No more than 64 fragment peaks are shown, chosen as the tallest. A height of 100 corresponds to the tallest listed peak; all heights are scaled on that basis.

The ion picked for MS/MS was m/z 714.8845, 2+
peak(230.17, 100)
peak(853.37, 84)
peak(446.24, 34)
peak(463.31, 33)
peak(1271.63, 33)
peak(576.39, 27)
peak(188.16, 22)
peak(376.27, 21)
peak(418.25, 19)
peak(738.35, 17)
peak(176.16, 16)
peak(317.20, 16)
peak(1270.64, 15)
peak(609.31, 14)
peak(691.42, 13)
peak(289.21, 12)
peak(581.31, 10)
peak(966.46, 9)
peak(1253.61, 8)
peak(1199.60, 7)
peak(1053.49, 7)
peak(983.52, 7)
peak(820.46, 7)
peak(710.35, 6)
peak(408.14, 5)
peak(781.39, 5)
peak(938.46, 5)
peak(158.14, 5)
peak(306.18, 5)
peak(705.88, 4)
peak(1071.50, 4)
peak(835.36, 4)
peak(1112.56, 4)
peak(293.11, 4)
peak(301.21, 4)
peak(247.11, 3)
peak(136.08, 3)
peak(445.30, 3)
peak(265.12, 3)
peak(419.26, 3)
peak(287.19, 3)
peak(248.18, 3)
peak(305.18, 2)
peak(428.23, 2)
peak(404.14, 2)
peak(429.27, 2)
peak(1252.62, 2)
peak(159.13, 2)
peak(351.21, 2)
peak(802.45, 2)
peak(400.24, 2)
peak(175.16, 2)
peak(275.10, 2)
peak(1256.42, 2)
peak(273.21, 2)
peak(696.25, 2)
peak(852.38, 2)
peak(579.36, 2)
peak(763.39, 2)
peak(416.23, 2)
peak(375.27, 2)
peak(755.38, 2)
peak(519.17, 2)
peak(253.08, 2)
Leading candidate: [+229.1629]-N[+0.9840]TYEDLSK[+229.1629], 0.70; else [+229.1629]-N[+0.9840]YTEDLSK[+229.1629], 0.05
The peaks leave doubt about the order of one residue pair.
Precursor neutral mass: 1427.754 Da
Peak identities (top candidate):
mz,ion
376.27,y_1
463.31,y_2
576.39,y_3
691.42,y_4
820.46,y_5
983.52,y_6
446.24,b_2
609.31,b_3
738.35,b_4
853.37,b_5
966.46,b_6
1053.49,b_7
445.30,y_2-H2O
802.45,y_5-H2O
428.23,b_2-H2O
835.36,b_5-H2O
317.20,a_1
418.25,a_2
581.31,a_3
710.35,a_4
938.46,a_6
705.88,parent-H2O++
247.11,internal-TY-H2O
265.12,internal-TY
275.10,internal-YE-H2O
293.11,internal-YE
408.14,internal-YED
136.08,immonium Y
230.17,tag ion

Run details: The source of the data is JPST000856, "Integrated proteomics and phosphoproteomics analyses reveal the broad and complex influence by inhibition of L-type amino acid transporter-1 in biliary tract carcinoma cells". Species: Homo sapiens. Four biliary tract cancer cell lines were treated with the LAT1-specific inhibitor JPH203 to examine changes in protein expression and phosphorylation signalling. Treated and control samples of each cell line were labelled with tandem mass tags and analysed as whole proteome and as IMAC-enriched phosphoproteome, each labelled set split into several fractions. Cells treated with JPH203 for 1 day; proteins digested, TMT-labelled, phosphopeptides enriched by immobilized metal affinity chromatography (IMAC) or whole proteome analysed; fractionated; LC-MS/MS on Q Exactive with MS2-based TMT quantitation. The sample: strain: KKU-213; material: biliary tract cancer cells; extract: whole proteome. For digestion, trypsin was used. The spectra were recorded on Q Exactive.